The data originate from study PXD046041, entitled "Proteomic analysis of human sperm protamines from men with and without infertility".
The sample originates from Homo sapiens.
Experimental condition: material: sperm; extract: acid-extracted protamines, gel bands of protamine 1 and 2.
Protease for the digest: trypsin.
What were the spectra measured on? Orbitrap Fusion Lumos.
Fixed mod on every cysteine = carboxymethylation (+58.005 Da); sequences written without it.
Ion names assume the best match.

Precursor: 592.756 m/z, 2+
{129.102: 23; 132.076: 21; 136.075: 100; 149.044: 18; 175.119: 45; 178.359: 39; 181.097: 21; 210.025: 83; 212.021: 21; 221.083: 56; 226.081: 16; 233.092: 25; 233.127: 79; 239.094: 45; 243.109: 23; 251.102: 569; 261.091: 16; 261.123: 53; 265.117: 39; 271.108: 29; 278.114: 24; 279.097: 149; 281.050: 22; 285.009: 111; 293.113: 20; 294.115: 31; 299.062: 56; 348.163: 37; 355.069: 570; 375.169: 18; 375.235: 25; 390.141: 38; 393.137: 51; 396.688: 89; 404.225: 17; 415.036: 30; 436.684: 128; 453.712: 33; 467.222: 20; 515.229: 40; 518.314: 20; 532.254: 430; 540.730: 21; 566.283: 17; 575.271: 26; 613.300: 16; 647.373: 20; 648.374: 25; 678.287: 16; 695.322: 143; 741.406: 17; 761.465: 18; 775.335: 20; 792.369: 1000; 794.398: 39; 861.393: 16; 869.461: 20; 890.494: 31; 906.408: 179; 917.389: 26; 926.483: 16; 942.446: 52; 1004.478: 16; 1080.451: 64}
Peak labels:
| m/z | ion |
|---|---|
| 136.075 | Imm-Y |
| 175.119 | y1 |
| 233.127 | internal-PY-CO |
| 251.102 | a2 |
| 261.091 | b2-H2O |
| 261.123 | internal-PY |
| 278.114 | internal-YN |
| 279.097 | b2 |
| 348.163 | y5++ |
| 393.137 | b3 |
| 396.688 | y6++ |
| 453.712 | y7++ |
| 515.229 | y4-NH3 |
| 532.254 | y4 |
| 678.287 | y5-NH3 |
| 695.322 | y5 |
| 775.335 | y6-NH3 |
| 792.369 | y6 |
| 906.408 | y7 |
First choice: DYNPYPVCR 99%
Mods: only the fixed ones
Calculated monoisotopic mass: 1183.4968 Da
Backbone bonds with an ion: 5 of 8
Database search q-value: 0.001
Protein's organism: Homo sapiens
Observed mass: 1183.497 Da
Stretches of unproven order: D1-Y2, P6-C8